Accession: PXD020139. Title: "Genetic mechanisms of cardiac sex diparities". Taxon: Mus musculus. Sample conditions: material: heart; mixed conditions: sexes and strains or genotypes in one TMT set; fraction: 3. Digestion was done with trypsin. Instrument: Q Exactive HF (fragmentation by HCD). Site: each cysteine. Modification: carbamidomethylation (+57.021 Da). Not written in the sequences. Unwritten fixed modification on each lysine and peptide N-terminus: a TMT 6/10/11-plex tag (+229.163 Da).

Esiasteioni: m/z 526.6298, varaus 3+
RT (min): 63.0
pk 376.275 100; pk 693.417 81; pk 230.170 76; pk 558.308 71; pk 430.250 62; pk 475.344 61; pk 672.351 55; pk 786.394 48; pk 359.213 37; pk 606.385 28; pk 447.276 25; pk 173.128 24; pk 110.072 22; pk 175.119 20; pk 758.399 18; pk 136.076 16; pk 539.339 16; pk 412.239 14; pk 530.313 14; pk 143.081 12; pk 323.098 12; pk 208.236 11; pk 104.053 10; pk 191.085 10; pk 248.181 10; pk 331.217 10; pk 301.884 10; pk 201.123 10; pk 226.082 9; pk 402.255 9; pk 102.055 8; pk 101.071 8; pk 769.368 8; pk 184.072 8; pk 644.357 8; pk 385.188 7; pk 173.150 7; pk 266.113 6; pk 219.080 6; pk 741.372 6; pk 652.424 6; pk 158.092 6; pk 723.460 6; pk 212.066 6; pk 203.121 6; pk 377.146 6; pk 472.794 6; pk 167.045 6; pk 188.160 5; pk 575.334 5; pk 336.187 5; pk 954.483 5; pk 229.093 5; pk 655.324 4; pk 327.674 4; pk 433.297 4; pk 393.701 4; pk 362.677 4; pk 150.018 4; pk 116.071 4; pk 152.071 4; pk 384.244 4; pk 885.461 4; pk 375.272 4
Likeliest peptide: EAQNNVSMVK
Chance of being right: 99%
Elemental formula: C61[13C]8H118N16[15N]2O21S; Theoretical neutral mass: 1576.8649 Da; Precursor error: +1.7 ppm; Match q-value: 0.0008; Source protein: Nebulette (Nebl, B7ZCI2); Neutral mass: 1576.868 Da; Order taken from the database: none
Explained peaks:
101.071 imm(Q)
102.055 imm(E)
104.053 imm(M)
191.085 internal SM-CO
219.080 internal SM
229.093 internal NN
230.170 whole tag
331.217 a1
359.213 b1
376.275 y1
402.255 a2
412.239 b2-H2O
430.250 b2
475.344 y2
530.313 a3
558.308 b3
606.385 y3
644.357 a4
655.324 b4-NH3
672.351 b4
693.417 y4
758.399 a5
769.368 b5-NH3
786.394 b5
885.461 b6
954.483 b7-H2O